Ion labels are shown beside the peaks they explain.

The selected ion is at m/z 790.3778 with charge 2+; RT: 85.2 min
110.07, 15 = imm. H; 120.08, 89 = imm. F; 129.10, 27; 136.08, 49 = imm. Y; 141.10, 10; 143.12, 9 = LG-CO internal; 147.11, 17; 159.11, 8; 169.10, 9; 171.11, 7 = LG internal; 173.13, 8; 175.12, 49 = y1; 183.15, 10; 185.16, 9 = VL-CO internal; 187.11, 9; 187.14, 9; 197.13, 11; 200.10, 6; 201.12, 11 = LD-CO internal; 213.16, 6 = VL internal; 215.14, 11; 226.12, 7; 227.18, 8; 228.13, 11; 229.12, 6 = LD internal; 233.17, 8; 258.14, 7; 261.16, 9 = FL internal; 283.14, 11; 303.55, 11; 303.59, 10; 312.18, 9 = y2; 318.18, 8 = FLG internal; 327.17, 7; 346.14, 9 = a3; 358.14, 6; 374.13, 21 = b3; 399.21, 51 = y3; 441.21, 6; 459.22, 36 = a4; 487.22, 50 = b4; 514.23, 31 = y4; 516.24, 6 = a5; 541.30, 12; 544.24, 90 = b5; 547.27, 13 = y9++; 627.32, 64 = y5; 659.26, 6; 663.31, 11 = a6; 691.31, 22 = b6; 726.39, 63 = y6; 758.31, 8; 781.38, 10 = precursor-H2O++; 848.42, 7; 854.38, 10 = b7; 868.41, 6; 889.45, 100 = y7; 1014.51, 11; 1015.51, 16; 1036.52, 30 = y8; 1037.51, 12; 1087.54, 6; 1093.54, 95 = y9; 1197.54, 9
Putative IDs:
- [-17.0265]-QDFLGFYVLDSHR - very high
PTMs: cyclisation to pyroglutamate on the N-terminus; Precursor error: -3.6 ppm; Intensity explained: 75%; Bonds covered: 10 of 12; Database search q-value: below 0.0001; Protein match: Inter-alpha-trypsin inhibitor heavy chain H1 (ITIH1, Q0VCM5); Position in protein: 805-817; Measured neutral mass: 1578.741 Da

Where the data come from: The sample was obtained from Bos taurus. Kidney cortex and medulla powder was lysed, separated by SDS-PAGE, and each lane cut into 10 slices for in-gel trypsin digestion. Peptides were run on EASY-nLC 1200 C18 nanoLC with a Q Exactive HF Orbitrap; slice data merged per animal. Recorded for this sample: strain: German Holstein; material: kidney cortex and medulla; medium: total mixed ration, 15% crude protein. Digestion of the proteins employed trypsin. Measured on Q Exactive HF.